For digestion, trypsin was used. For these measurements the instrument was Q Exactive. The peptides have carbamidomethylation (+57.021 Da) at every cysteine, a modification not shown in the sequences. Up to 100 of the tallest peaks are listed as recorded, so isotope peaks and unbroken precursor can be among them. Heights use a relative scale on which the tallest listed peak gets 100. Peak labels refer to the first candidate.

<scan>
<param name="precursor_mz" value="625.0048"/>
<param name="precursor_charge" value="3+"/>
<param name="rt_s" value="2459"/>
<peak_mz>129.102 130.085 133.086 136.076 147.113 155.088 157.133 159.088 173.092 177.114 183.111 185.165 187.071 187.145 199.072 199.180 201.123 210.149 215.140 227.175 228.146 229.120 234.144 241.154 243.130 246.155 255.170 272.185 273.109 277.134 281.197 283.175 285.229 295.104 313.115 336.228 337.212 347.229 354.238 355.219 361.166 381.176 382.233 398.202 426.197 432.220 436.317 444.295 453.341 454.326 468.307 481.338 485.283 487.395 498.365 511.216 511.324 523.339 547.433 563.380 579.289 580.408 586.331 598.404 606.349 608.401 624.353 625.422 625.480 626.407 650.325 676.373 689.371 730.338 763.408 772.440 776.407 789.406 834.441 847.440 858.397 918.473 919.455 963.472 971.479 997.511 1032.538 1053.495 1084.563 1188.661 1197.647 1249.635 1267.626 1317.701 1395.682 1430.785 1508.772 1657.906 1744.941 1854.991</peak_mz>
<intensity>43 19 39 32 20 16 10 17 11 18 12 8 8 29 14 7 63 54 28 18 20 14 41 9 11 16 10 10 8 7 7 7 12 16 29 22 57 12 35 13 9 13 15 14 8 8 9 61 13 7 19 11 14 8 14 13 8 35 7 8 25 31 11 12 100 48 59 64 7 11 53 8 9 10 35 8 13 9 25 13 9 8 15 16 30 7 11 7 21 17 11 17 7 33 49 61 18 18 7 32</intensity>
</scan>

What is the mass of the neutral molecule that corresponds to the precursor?
A neutral mass of 1871.993 Da follows from (m/z − 1.00728) × 3.

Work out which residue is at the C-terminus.
Lysine, K.

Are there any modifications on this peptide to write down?
No modifications to list.

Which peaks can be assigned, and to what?
1430.785: y12
1395.682: b12-H2O
129.102: y1-H2O
234.144: y2
1317.701: y11
313.115: b3-NH3
147.113: y1
130.085: y1-NH3
1508.772: b13-H2O
1657.906: y14
1188.661: y10
199.072: b2-NH3
347.229: y3
426.197: b4-NH3
772.440: y13 2+
1267.626: b11-H2O
1744.941: y15
1053.495: b9-H2O

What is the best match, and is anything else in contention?
QSNILEDRDTLQLLSK
ID confidence: 99%
Not ruled out: none found